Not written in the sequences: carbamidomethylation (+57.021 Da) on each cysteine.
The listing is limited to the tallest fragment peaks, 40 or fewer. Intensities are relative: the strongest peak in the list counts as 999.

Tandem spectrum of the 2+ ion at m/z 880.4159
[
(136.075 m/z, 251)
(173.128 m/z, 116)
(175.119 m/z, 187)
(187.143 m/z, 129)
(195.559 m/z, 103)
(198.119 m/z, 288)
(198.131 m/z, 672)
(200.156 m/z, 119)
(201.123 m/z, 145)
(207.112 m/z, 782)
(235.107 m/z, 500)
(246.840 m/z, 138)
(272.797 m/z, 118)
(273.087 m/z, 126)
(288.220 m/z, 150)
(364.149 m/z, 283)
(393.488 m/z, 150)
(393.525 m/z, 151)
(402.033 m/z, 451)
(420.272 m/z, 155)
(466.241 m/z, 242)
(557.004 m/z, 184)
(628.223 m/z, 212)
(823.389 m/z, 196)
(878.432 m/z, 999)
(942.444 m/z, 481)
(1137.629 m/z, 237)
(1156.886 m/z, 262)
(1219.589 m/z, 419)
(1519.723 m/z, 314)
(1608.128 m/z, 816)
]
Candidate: SFELNNLTLM(ox)DYQR
Chance of being right: 0.90
Formula: C76H118N20O26S; Theoretical neutral mass: 1758.8247 Da; Bond coverage: 4 of 13
Marked peaks: 136.08: imm. Y, 175.12: y1, 207.11: a2, 235.11: b2, 364.15: b3, 466.24: y3, 878.43: y7-CH4SO

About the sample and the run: Biological source: Schistosoma mansoni. Sample conditions: material: esophageal fragment of adult worm; time: adult, 45 days after mouse infection. Digest: trypsin. The peptides were measured on Q Exactive HF.